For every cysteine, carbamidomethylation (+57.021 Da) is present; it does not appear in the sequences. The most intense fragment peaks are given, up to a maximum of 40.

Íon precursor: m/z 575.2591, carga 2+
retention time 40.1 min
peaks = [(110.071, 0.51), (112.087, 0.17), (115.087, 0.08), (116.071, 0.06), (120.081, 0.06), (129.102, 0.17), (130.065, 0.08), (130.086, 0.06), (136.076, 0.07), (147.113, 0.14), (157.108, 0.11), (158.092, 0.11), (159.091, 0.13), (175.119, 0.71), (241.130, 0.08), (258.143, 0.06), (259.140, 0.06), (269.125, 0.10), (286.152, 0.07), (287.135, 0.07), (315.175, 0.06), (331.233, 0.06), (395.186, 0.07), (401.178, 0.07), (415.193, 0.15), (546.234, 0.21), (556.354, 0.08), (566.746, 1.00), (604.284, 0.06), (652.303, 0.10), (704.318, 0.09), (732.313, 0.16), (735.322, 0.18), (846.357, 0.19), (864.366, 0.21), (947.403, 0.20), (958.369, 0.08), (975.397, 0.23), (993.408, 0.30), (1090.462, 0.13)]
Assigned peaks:
- Imm-R-NH3, 112.087
- y1-H2O, 157.108
- y1-NH3, 158.092
- Imm-W, 159.091
- y1, 175.119
- b2-NH3, 269.125
- b2, 286.152
- y2-NH3, 287.135
- y3-NH3, 401.178
- b3, 415.193
- b4, 546.234
- parent-NH3++, 566.746
- y4, 604.284
- a5, 704.318
- b5, 732.313
- y5, 735.322
- b6, 846.357
- y6, 864.366
- a7, 947.403
- b7-NH3, 958.369
- b7, 975.397
- y7, 993.408
Candidate: REEMWNER, secure, 99%
Modified residues: none
Formula: C47H72N16O16S
Precursor mass error: +0.3 ppm
Matched intensity: 70%
Backbone bonds with an ion: 7 of 7
Protein match: AbrB/MazE/SpoVT family DNA-binding domain-containing protein (GQ588_08465, A0A857DH82)
Protein positions: 78-85
Measured neutral mass: 1148.504 Da
Specificity: one end was not made by the enzyme
Residues the ladder does not order: none

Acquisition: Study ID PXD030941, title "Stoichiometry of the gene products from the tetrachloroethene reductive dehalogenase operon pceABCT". Taxonomy: Dehalobacter restrictus. Protein digestion was performed with trypsin. Instrument: Orbitrap Exploris 480, HCD.